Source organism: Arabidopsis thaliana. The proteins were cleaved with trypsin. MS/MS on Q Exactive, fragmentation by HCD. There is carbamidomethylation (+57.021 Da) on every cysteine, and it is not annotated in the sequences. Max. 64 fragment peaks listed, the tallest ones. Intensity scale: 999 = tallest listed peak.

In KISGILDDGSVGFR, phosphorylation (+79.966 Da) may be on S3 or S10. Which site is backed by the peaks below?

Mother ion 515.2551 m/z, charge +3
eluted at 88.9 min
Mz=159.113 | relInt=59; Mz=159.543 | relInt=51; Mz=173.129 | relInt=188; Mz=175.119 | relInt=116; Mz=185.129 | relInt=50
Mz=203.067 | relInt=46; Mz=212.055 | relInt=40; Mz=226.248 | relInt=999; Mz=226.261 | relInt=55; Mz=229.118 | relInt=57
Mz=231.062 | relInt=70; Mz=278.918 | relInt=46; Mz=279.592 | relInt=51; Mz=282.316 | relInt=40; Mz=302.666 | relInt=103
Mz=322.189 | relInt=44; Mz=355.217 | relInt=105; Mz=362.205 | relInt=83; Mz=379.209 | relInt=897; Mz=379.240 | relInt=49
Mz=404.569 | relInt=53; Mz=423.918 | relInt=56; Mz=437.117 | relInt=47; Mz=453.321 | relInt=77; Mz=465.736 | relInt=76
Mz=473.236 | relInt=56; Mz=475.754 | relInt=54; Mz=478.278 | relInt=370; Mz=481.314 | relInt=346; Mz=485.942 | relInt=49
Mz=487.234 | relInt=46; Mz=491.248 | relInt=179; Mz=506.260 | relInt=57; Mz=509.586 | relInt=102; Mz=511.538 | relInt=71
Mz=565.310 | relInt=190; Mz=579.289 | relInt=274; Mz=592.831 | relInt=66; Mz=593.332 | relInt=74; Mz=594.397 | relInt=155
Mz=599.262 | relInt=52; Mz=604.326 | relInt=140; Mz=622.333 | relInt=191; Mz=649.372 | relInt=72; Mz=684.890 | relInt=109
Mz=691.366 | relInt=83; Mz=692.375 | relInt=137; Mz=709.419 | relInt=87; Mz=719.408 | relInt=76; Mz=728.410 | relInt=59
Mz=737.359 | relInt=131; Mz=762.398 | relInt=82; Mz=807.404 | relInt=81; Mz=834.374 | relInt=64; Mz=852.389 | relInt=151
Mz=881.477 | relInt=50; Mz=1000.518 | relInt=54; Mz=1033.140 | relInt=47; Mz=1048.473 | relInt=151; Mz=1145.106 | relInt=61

Assigned site S3: KIS[+79.9663]GILDDGSVGFR. Ion(s) y5 at 565.310, b5 at 579.289 and y6 at 622.333: match for S3, no match for S10.

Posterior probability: 0.99
Explained peaks:
- 175.119: y1
- 203.067: internal-DD-CO
- 229.118: internal-LD
- 231.062: internal-DD
- 302.666: y6-H2O++
- 322.189: y2
- 355.217: b7-H3PO4++
- 379.209: y3
- 478.278: y4
- 481.314: b5-H3PO4
- 509.586: prec-NH3+++
- 565.310: y5
- 579.289: b5
- 594.397: b6-H3PO4
- 604.326: y6-H2O
- 622.333: y6
- 692.375: b6
- 737.359: y7
- 807.404: b7
- 834.374: y8-H2O
- 852.389: y8
- 881.477: b9-H3PO4
- 1048.473: b10-H2O